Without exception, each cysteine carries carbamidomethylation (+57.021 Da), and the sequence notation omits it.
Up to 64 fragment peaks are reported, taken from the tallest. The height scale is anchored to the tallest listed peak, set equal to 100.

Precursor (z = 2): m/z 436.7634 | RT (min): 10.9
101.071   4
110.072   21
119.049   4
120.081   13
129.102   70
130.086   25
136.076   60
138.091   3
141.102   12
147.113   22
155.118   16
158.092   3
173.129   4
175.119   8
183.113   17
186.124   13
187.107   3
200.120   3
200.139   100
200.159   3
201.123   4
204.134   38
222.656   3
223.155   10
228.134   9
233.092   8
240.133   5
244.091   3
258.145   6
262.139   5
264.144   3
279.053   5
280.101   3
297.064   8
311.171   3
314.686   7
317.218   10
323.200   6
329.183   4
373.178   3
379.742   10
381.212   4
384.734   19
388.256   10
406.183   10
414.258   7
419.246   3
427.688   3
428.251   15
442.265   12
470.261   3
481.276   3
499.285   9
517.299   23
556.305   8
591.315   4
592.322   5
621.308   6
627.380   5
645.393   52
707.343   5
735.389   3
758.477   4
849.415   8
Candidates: {"NIKEAIGK": 0.99}
Modifications: none | Mass error: -0.5 ppm | Intensity explained: 60% | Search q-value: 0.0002 | Species: Salmo salar | Residues the ladder does not order: none
Peak labels: y1-H2O (129.102); y1-NH3 (130.086); y1 (147.113); y2-H2O (186.124); y2-NH3 (187.107); a2 (200.139); y2 (204.134); b2 (228.134); int. KE-H2O (240.133); int. KE (258.145); int. KEA-H2O (311.171); y6-NH3(2+) (314.686); y3 (317.218); y6(2+) (323.200); int. KEA (329.183); y7(2+) (379.742); y4 (388.256); precursor-NH3(2+) (428.251); int. IKEA (442.265); y5-H2O (499.285); y5 (517.299); b5 (556.305); y6-H2O (627.380); y6 (645.393); y7 (758.477)

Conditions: The sample analysed here came from Salmo salar. Conditions of this sample: material: blood serum. Cleavage enzyme: trypsin. The measurements used Q Exactive as the mass spectrometer and HCD for fragmentation.